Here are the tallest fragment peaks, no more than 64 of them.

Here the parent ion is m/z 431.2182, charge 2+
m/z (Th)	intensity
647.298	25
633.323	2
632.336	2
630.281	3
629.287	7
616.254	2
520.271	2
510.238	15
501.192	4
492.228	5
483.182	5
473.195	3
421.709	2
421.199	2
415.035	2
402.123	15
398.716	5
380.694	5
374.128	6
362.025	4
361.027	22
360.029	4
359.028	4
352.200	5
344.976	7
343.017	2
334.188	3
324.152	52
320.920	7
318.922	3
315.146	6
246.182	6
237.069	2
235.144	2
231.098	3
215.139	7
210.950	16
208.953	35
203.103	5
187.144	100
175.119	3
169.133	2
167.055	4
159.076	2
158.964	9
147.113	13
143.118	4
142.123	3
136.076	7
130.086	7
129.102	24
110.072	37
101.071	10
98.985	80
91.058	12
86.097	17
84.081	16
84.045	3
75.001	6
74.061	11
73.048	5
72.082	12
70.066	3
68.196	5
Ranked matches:
* TLHLTC[Methylthio]K	0.85
Elemental formula: C36H64N10O10S2
Share of listed intensity explained: 52%
Backbone bonds with an ion: 4 of 6
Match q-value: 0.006
Observed mass: 860.422 Da
Order not shown by the fragments: L4-C6
Fragment annotation: a2 = 187.14, y5(2+) = 324.15, immonium H = 110.07, y5 = 647.30, y1-H2O = 129.10, immonium L/I = 86.10, immonium K-NH3 = 84.08, y4 = 510.24, y1 = 147.11, a1 = 74.06, y5-H2O = 629.29, b2 = 215.14, y1-NH3 = 130.09, y5-H2O(2+) = 315.15, y6(2+) = 380.69, b3 = 352.20, y4-H2O = 492.23, int. HLTC[Methylthio] = 501.19, y5-NH3 = 630.28, b3-H2O = 334.19

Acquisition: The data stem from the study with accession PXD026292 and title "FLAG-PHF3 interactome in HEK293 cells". The specimen is from Homo sapiens. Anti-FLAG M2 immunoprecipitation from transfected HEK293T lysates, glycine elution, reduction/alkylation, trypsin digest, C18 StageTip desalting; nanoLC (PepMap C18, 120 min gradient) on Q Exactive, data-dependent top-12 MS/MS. Conditions of this sample: strain: HEK293T; material: cells (anti-FLAG immunoprecipitate); time: 48 h after transfection. The sample was digested using trypsin. Instrument: Q Exactive (fragmentation by HCD).